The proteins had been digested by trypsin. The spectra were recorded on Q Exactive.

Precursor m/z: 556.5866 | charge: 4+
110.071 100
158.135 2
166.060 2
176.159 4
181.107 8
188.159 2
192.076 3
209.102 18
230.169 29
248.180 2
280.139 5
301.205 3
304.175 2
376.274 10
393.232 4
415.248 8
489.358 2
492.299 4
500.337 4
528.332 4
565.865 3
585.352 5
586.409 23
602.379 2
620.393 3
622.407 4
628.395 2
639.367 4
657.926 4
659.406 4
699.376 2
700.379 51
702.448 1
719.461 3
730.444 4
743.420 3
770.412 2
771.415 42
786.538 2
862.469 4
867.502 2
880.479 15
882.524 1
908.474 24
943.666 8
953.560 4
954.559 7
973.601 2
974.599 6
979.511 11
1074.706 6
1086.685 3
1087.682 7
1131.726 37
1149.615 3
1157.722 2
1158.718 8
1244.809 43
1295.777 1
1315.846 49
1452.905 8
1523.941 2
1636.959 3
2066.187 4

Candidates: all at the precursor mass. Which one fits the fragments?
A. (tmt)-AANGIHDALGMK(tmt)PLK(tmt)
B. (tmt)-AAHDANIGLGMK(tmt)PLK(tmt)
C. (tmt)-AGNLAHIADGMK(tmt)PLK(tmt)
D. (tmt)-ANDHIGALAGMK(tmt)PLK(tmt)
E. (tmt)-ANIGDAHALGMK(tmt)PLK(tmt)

Option: E; peptide: (tmt)-ANIGDAHALGMK(tmt)PLK(tmt). Matching b and y ions: 12 for A, 10 for B, 10 for C, 11 for D and 19 for E.

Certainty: 0.99
Labelled peaks:
mz,ion
110.071,immonium H
181.107,AH-CO internal
209.102,AH internal
230.169,tag ion
280.139,AHA internal
301.205,b1
376.274,y1
415.248,b2
489.358,y2
500.337,a3
528.332,b3
585.352,b4
586.409,y3
659.406,LGMK(tmt) internal
700.379,b5
743.420,a6
771.415,b6
880.479,a7
908.474,b7
943.666,y4
979.511,b8
1074.706,y5
1131.726,y6
1149.615,b10
1244.809,y7
1315.846,y8
1452.905,y9
1523.941,y10